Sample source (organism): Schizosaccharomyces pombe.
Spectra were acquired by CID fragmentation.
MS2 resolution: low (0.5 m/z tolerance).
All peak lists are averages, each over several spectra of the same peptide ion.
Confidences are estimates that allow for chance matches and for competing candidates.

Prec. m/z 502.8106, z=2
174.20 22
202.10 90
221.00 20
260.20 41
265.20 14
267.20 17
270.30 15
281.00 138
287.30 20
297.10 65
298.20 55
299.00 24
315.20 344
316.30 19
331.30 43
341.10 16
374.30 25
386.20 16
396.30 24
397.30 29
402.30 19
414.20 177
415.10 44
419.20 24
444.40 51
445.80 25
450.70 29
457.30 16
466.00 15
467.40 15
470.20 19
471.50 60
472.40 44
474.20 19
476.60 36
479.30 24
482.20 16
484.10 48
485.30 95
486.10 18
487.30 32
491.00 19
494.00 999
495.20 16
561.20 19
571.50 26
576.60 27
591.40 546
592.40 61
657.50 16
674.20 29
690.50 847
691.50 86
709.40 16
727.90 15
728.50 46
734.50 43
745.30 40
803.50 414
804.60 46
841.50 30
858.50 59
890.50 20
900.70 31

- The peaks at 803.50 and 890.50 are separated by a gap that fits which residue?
  The difference is 87.00, which corresponds to serine (S), residue mass 87.03.

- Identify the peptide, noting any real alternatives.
  NSLVFLAIK
How sure: high
Runners-up: none found

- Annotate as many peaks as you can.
  174.20 a2; 202.10 b2; 260.20 y2; 297.10 b3-H2O; 315.20 b3; 331.30 y3; 396.30 b4-H2O; 397.30 b4-NH3; 414.20 b4; 415.10 b4 iso1; 444.40 y4; 445.80 y8 2+; 494.00 precursor-H2O 2+; 591.40 y5; 592.40 y5 iso1; 690.50 y6; 691.50 y6 iso1; 728.50 b7-NH3; 745.30 b7; 803.50 y7; 804.60 y7 iso1; 841.50 b8-NH3; 858.50 b8; 890.50 y8

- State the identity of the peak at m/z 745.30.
  m/z 745.30 corresponds to b7, i.e. the first 7 residues (NSLVFLA), charge 1+.

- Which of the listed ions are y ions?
  y2, y3, y4, y5, y6, y7 and y8.

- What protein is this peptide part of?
  Cytochrome P450 regulator dap1 (dap1, O13995), residues 56 to 64.